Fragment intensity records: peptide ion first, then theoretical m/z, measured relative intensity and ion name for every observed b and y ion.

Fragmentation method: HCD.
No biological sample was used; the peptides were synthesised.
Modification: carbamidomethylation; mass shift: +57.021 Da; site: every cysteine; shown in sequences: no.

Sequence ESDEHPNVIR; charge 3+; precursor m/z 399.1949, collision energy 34
175.119: 70 (y1)
217.082: 4 (b2)
288.203: 13 (y2)
299.687: 6 (y5²⁺)
368.217: 8 (y6²⁺)
387.271: 4 (y3)
501.314: 17 (y4)
598.367: 100 (y5)
735.426: 4 (y6)

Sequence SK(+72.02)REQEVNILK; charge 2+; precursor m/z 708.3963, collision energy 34
147.113: 52 (y1)
260.197: 62 (y2)
288.155: 2 (b2)
351.182: 2 (b5²⁺)
373.281: 7 (y3)
415.704: 20 (b6²⁺)
444.257: 4 (b3)
465.238: 17 (b7²⁺)
487.324: 8 (y4)
522.259: 35 (b8²⁺)
573.299: 4 (b4)
578.801: 16 (b9²⁺)
586.392: 5 (y5)
701.358: 9 (b5)
843.493: 1 (y7)
929.469: 27 (b7)
972.536: 3 (y8)
1043.512: 100 (b8)
1156.596: 56 (b9)
1269.680: 30 (b10)

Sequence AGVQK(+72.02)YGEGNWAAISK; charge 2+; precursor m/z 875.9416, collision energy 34
129.066: 12 (b2)
147.113: 50 (y1)
228.134: 80 (b3)
234.145: 76 (y2)
347.229: 42 (y3)
356.193: 28 (b4)
418.266: 48 (y4)
489.303: 64 (y5)
556.309: 33 (b5)
846.447: 40 (y8)
1032.511: 100 (y10)
1195.574: 72 (y11)
1395.690: 24 (y12)

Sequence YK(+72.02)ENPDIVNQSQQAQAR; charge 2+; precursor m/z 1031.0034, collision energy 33
175.119: 28 (y1)
246.156: 12 (y2)
364.187: 79 (b2)
374.215: 13 (y3)
445.252: 22 (y4)
493.229: 41 (b3)
573.310: 12 (y5)
607.272: 18 (b4)
701.369: 14 (y6)
727.871: 5 (y13²⁺)
788.401: 42 (y7)
916.460: 30 (y8)
932.436: 9 (b7)
1030.502: 89 (y9)
1129.571: 91 (y10)
1242.655: 39 (y11)
1357.682: 15 (y12)
1454.735: 100 (y13)
1568.778: 23 (y14)
1697.820: 29 (y15)

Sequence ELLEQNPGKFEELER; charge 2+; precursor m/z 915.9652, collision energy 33
175.119: 16 (y1)
243.134: 41 (b2)
304.162: 4 (y2)
356.218: 10 (b3)
417.246: 7 (y3)
485.261: 6 (b4)
546.288: 8 (y4)
552.788: 7 (y9²⁺)
609.809: 4 (y10²⁺)
613.319: 3 (b5)
673.839: 2 (y11²⁺)
675.331: 7 (y5)
727.362: 3 (b6)
738.360: 9 (y12²⁺)
794.902: 10 (y13²⁺)
822.399: 21 (y6)
950.494: 5 (y7)
1007.516: 13 (y8)
1104.568: 100 (y9)
1218.611: 32 (y10)
1285.642: 2 (b11)
1346.670: 18 (y11)
1475.713: 16 (y12)
1588.797: 4 (y13)

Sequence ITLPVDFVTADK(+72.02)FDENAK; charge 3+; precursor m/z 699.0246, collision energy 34
147.113: 14 (y1)
215.139: 32 (b2)
218.150: 17 (y2)
328.223: 1 (b3)
332.193: 27 (y3)
362.169: 14 (y6²⁺)
425.276: 2 (b4)
461.235: 33 (y4)
462.227: 12 (y7²⁺)
519.741: 4 (y8²⁺)
524.344: 2 (b5)
555.259: 2 (y9²⁺)
576.262: 61 (y5)
605.783: 2 (y10²⁺)
639.371: 17 (b6)
723.331: 100 (y6)
786.440: 14 (b7)
884.425: 2 (y15²⁺)
885.508: 3 (b8)
923.447: 40 (y7)
1038.474: 61 (y8)
1109.511: 40 (y9)
1172.620: 2 (b11)
1210.559: 66 (y10)
1309.627: 12 (y11)
1456.695: 4 (y12)
1571.722: 8 (y13)
1670.791: 2 (y14)

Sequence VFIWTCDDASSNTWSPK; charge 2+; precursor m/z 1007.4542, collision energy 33
147.113: 13 (y1)
244.166: 25 (y2)
247.144: 100 (b2)
331.198: 27 (y3)
360.228: 19 (b3)
517.277: 10 (y4)
546.307: 5 (b4)
618.325: 12 (y5)
647.355: 5 (b5)
732.367: 8 (y6)
819.400: 14 (y7)
906.432: 23 (y8)
977.469: 17 (y9)
1092.496: 16 (y10)
1207.523: 22 (y11)
1367.553: 40 (y12)
1468.601: 53 (y13)
1654.680: 17 (y14)